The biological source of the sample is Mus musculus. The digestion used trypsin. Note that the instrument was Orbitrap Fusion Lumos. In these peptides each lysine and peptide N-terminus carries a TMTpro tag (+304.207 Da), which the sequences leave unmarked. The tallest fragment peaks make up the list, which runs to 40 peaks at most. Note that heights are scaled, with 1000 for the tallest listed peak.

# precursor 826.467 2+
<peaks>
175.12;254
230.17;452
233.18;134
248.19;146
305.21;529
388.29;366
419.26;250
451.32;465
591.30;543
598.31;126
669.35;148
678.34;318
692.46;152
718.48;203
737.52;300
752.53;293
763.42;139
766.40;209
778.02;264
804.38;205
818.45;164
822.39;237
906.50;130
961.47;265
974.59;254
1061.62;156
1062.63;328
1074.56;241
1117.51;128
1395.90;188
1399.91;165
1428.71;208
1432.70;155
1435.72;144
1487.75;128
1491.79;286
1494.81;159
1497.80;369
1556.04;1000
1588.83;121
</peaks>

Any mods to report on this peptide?
No modifications to list.

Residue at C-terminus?
That is lysine (K).

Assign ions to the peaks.
451.32 (y1) | 692.46 (y3) | 974.59 (y6) | 1061.62 (y7) | 419.26 (b1) | 591.30 (b3) | 678.34 (b4) | 305.21 (whole tag)

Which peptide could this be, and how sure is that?
#1 NGDSPGQLQK [confident, 99%]

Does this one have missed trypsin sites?
No missed sites.

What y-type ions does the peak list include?
y1, y3, y6 and y7.